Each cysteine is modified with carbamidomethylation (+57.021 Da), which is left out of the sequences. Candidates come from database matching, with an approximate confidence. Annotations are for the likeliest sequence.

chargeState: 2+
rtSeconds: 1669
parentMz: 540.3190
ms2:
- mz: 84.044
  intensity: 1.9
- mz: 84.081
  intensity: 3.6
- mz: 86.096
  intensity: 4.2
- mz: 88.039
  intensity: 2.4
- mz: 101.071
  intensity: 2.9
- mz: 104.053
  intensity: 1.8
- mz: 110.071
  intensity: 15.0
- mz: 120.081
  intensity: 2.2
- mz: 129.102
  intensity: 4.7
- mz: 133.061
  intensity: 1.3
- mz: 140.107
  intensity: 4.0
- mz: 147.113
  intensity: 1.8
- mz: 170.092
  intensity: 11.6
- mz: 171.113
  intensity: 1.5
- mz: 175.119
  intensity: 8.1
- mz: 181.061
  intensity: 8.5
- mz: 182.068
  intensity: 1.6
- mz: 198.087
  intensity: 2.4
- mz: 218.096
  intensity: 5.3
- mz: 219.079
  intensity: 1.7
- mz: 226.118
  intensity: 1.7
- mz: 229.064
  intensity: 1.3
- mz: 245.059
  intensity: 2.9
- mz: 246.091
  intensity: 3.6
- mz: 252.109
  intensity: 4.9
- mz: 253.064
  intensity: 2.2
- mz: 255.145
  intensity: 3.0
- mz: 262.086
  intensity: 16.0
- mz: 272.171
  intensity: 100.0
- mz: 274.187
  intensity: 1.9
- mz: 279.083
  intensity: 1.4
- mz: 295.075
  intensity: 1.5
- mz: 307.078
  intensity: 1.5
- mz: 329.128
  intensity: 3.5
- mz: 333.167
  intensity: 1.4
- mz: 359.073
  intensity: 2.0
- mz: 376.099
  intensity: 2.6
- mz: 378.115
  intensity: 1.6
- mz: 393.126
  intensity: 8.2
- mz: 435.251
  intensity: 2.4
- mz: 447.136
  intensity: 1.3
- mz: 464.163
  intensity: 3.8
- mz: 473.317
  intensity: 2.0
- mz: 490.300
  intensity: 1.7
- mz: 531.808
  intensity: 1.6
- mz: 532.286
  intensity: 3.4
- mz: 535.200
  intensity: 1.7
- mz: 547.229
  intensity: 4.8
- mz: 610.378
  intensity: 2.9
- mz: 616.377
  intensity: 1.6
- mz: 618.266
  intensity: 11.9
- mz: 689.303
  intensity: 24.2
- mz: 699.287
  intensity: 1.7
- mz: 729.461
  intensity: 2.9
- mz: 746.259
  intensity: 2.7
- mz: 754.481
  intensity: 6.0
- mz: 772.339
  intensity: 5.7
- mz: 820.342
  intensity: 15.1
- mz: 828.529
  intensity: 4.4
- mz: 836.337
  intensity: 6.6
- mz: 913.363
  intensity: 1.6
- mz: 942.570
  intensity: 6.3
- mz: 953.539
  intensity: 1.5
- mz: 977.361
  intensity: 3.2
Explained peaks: 110.071 = imm H, 175.119 = y1, 942.570 = y8, 252.109 = b2, 828.529 = y7, 86.096 = imm L/I, 729.461 = y6, 274.187 = y2, 531.808 = parent-NH3²⁺, 616.377 = y5, 333.167 = b3-H2O
Top candidate: HNVIK[+56.0262]TGVR
Confidence: 40%
Other candidates: other, 60%

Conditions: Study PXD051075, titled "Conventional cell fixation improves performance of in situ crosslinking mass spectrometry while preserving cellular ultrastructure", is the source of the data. The study's record names Escherichia coli and Homo sapiens. Experimental condition: strain: A549; material: cells; treatment: no fixation; dose: 1 mM labeling reagent; time: 30 min labeling; medium: Ham's F-12K with 10% FBS. Enzyme used for proteolysis: trypsin. Mass spectrometer Orbitrap Eclipse, fragmentation HCD.